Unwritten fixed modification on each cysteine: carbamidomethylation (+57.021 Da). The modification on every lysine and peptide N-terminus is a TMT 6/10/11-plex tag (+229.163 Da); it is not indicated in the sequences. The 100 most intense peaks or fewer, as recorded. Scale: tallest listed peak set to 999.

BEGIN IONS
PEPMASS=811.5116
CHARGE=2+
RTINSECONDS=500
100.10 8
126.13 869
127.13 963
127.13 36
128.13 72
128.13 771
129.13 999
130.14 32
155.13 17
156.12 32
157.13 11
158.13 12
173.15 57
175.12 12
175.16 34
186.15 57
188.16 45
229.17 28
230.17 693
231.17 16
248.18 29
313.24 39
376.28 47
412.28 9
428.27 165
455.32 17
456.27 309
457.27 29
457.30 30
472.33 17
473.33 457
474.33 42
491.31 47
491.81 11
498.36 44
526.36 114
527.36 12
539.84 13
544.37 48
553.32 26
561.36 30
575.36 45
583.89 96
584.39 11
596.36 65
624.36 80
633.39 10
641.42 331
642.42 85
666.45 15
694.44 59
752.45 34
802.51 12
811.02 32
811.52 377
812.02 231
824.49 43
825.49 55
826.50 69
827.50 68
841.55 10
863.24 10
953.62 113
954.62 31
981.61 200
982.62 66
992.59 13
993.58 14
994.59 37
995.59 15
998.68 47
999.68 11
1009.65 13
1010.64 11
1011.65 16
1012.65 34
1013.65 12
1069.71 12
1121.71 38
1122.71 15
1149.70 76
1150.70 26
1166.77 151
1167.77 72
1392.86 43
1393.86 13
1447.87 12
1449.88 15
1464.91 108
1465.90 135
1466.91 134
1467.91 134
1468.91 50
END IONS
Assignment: PEPAKPAPK 99%
Mods: only the fixed ones
Chemical formula: C67[13C]12H131N14[15N]3O18
Calculated mass: 1621.0172 Da
Intensity explained: 83%
Backbone bonds with an ion: 7 of 8
Precursor neutral mass: 1621.009 Da
Explained peaks: 126.13 reporter, 127.13 reporter, 127.13 reporter, 128.13 reporter, 128.13 reporter, 129.13 reporter, 130.14 reporter, 230.17 intact tag, 231.17 intact tag isotope, 376.28 y1, 428.27 a2, 455.32 y2-H2O, 456.27 b2, 457.27 b2 isotope, 473.33 y2, 474.33 y2 isotope, 491.31 b5²⁺, 491.81 b5²⁺ isotope, 526.36 y3-H2O, 527.36 y3-H2O isotope, 539.84 b6²⁺, 544.37 y3, 553.32 b3, 575.36 b7²⁺, 583.89 y7²⁺, 584.39 y7²⁺ isotope, 596.36 a4, 624.36 b4, 641.42 y4, 642.42 y4 isotope, 694.44 int. PAKPA, 802.51 precursor-H2O²⁺, 811.52 precursor²⁺, 812.02 precursor²⁺ isotope, 953.62 a5, 954.62 a5 isotope, 981.61 b5, 982.62 b5 isotope, 998.68 y5, 999.68 y5 isotope, 1069.71 y6, 1121.71 a7, 1122.71 a7 isotope, 1149.70 b7, 1150.70 b7 isotope, 1166.77 y7, 1167.77 y7 isotope

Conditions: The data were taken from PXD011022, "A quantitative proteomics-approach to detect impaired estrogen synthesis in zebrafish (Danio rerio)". Derived from Danio rerio. The sample: material: testis; time: 21 days exposure. Enzymatic digestion was performed using trypsin. The mass spectrometer was Q Exactive.